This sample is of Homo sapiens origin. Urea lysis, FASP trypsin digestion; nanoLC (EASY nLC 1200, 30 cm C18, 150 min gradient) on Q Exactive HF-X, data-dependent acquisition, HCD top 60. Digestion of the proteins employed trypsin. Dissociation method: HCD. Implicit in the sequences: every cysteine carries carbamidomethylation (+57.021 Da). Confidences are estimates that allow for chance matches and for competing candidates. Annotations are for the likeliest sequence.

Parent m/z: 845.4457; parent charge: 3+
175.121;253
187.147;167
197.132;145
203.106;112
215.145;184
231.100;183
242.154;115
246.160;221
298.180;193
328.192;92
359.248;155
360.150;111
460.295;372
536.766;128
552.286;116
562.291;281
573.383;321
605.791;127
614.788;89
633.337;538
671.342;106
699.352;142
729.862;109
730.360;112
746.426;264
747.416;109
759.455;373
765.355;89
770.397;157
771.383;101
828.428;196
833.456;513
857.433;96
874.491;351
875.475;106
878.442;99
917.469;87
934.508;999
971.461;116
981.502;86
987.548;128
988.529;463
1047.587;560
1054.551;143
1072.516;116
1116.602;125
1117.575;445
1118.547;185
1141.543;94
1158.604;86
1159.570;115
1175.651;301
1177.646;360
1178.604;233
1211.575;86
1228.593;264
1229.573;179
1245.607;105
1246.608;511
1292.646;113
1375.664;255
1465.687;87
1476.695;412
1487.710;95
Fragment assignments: 175.121 y(1) | 562.291 y(5) | 633.337 y(6) | 746.426 y(7) | 833.456 y(8) | 934.508 y(9) | 1047.587 y(10) | 1175.651 y(11) | 552.286 b(5) | 699.352 b(6) | 770.397 b(7) | 857.433 b(8) | 971.461 b(9) | 1072.516 b(10) | 536.766 b(10)++ | 1159.570 b(11) | 1487.710 b(14) | 917.469 y(9)-NH3 | 1158.604 y(11)-NH3 | 1141.543 b(11)-H2O | 1228.593 b(12)-H2O | 1229.573 b(12)-NH3 | 614.788 b(12)-H2O++ | 671.342 b(13)-H2O++
Peptide: AEHTIFASNTSSLQITSIANATTR (high)
PTMs: none; Chemical formula: C107H176N32O39; Calculated mass: 2533.2772 Da; Mass error: +15.0 ppm; Share of listed intensity explained: 42%; Backbone bonds with an ion: 15 of 23; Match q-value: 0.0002; Protein match: Hydroxyacyl-coenzyme A dehydrogenase, mitochondrial (HADH, Q16836); Protein positions: 139-162; Protein's organism: Homo sapiens; Observed mass: 2533.315 Da; Termini: one end was not made by the enzyme; Stretches of unproven order: A1-I5, S12-L13, N20-T23